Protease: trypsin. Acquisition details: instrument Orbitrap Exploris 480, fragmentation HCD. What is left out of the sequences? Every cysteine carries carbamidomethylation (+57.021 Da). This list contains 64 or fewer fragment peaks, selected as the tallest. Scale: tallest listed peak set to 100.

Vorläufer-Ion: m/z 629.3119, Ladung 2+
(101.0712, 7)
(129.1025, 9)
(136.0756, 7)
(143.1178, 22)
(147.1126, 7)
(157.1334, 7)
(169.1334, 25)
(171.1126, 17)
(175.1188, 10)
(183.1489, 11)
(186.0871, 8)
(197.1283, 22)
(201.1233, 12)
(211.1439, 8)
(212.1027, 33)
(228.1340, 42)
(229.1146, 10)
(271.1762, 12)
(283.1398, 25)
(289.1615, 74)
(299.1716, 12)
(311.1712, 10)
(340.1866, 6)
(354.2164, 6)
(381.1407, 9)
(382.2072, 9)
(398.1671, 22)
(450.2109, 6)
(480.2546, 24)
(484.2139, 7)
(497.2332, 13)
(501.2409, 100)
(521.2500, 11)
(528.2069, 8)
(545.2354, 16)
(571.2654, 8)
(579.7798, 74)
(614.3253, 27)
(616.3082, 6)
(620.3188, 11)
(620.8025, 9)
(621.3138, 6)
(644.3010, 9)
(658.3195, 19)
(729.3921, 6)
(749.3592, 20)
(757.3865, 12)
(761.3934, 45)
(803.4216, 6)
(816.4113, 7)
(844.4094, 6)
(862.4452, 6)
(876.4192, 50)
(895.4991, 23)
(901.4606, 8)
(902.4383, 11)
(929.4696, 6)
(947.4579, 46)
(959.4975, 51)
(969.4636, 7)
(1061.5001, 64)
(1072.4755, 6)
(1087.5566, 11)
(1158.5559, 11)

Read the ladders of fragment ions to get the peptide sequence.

The neutral mass of the precursor (m/z 629.3119, 2+) is 1256.609 Da.

Series: y; read from: C-terminus; start: water plus a proton (19.018):
y1 175.1188: +156.1010 = R
y2 289.1615: +114.0427 = N
y4 501.2409: +212.0794 = possibly D + P
y5 614.3253: +113.0844 = L/I
y6 761.3934: +147.0681 = F
y7 876.4192: +115.0258 = D
y8 947.4579: +71.0387 = A
y9 1061.5001: +114.0422 = N
y10 1158.5559: +97.0558 = P
From the final y ion to the whole peptide (MH+): 99.06 = V

The b ladder begins at 1.007 (a proton) and is read from the N-terminus:
b2 197.1283: +196.1210 = possibly P + V
b3 311.1712: +114.0429 = N
b4 382.2072: +71.0360 = A
b5 497.2332: +115.0260 = D
b6 644.3010: +147.0678 = F
b7 757.3865: +113.0855 = L/I
b9 969.4636: +212.0771 = possibly D + P
Step from the last b ion to MH+ less water: 270.14 = possibly N + R

That gives VPNADFL<gap 212.0771>NR; these steps do not settle the rest. L is written for L/I.

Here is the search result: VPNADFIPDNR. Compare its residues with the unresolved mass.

PD accounts for the 212.0771 gap (calc. 212.080).
Calculated mass 1256.615 Da; observed 1256.609 Da.

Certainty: 0.99
Fragment assignments: y4 (501.2409) | y10++ (579.7798) | y2 (289.1615) | y9 (1061.5001) | y7 (876.4192) | y8 (947.4579) | y6 (761.3934) | internal PN (212.1027) | y5 (614.3253) | a2 (169.1334) | internal PNA (283.1398) | internal PNAD (398.1671) | b2 (197.1283) | internal PNADFI (658.3195) | internal PNADF (545.2354) | b5 (497.2332) | b7 (757.3865) | y10 (1158.5559) | internal IP-CO (183.1489) | y1 (175.1188) | b3 (311.1712) | b6 (644.3010) | b4 (382.2072) | precursor-NH3++ (620.8025) | internal IP (211.1439) | internal NA (186.0871) | y10-NH3++ (571.2654) | b9 (969.4636) | y4-NH3 (484.2139) | a7 (729.3921) | a6 (616.3082)
Probably mixed in: AVGAPIEVAGM[Oxidation]AR, charge 2, m/z 629.34; its peaks: b2 (171.1126) | b3 (228.1340) | b4 (299.1716) | y4 (450.2109) | y5 (521.2500) | y6 (620.3188) | y7 (749.3592) | y8 (862.4452) | y9 (959.4975) | y11 (1087.5566)